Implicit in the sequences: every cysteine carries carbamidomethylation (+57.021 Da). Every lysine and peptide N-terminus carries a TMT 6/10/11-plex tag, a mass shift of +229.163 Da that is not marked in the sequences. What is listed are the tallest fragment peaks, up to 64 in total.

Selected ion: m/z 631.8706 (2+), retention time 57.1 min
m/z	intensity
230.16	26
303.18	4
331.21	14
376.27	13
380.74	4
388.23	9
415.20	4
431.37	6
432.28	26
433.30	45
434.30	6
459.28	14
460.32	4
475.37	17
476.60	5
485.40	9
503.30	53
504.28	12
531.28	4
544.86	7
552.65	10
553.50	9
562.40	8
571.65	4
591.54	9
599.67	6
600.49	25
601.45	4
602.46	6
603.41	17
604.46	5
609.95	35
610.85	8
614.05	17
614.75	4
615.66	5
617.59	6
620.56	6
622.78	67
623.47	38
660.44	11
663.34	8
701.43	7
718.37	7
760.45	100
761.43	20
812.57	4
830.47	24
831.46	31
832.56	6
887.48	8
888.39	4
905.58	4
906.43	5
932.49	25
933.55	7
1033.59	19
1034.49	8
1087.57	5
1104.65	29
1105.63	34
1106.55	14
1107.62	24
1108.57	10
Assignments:
m/z 303.18: a1+
m/z 331.21: b1+
m/z 376.27: y1+
m/z 380.74: y5++
m/z 432.28: b2+
m/z 433.30: y2+
m/z 434.30: y2+ isotope
m/z 475.37: a3+
m/z 485.40: b3-H2O+
m/z 503.30: b3+
m/z 504.28: b3+ isotope
m/z 562.40: y3+
m/z 600.49: b4+
m/z 601.45: b4+ isotope
m/z 622.78: precursor-H2O++
m/z 663.34: y4+
m/z 701.43: b5+
m/z 760.45: y5+
m/z 761.43: y5+ isotope
m/z 812.57: b6-H2O+
m/z 830.47: b6+
m/z 831.46: y6+
m/z 832.56: y6+ isotope
m/z 887.48: b7+
m/z 888.39: b7+ isotope
m/z 932.49: y7+
m/z 933.55: y7+ isotope
Peptide: TTAPTEGK
How sure: 99%
Modified residues: only the fixed ones
Chemical formula: C49[13C]8H97N11[15N]2O18
Error: -1.4 ppm
Intensity explained: 56%
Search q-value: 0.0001
Organism: Homo sapiens
Precursor neutral mass: 1261.727 Da
Order taken from the database: none

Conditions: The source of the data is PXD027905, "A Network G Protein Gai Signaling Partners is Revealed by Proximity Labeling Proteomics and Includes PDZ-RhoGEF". Derived from Homo sapiens. Reduction with DTT, chloroacetamide alkylation, trypsin digestion, C18 desalting, TMT10plex labeling, pooled, high-pH reversed-phase fractionation into 8 fractions; nano-LC C18 50 cm, Orbitrap Fusion, multinotch SPS-MS3 quantitation. Digestion enzyme: trypsin. MS/MS on Orbitrap Fusion, fragmentation by CID. The fragment scans are low resolution (about ±0.5 m/z).